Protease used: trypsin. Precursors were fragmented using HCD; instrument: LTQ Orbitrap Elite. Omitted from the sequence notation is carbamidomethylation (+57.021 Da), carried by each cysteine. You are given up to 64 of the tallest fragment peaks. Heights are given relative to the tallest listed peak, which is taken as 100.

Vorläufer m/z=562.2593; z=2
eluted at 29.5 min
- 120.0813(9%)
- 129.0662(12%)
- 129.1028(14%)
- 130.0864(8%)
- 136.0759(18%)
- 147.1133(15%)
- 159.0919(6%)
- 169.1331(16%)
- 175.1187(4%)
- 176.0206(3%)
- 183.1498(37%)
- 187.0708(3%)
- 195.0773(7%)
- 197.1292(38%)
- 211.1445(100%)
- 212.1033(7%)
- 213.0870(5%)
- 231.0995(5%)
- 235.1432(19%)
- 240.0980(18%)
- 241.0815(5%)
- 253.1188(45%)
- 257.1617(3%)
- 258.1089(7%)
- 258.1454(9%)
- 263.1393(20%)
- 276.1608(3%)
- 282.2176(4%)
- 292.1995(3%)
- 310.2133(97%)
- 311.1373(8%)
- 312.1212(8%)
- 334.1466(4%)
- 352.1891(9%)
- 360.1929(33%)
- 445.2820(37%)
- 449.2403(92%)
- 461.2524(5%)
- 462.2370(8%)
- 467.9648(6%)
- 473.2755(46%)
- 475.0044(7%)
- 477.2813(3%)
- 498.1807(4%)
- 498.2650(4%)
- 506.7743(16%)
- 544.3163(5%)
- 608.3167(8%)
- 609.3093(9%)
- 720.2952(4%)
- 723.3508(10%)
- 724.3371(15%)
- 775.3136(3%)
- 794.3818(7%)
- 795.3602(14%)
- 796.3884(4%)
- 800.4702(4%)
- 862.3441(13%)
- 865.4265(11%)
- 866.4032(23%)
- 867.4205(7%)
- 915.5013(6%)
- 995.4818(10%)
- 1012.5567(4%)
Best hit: EQAADFWQ(+0.98)K (prob. 0.85); EQAADFWQK selected as M+1 (prob. 0.05)
Modifications: deamidation on Q8; Molecular formula: C51H70N12O17; Calculated monoisotopic mass: 1122.4982 Da; Bonds covered: 7 of 8; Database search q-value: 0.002; Precursor neutral mass: 1122.504 Da; Residues whose order the peaks leave open: E1-Q2
Peak assignments (top candidate): 120.0813 -> imm F; 129.1028 -> y1-H2O; 130.0864 -> y1-NH3; 147.1133 -> y1; 159.0919 -> imm W; 240.0980 -> b2-H2O; 241.0815 -> b2-NH3; 258.1089 -> b2; 258.1454 -> y2-H2O; 276.1608 -> y2; 311.1373 -> b3-H2O; 312.1212 -> b3-NH3; 462.2370 -> y3; 498.1807 -> b5-NH3; 609.3093 -> y4; 724.3371 -> y5; 795.3602 -> y6; 866.4032 -> y7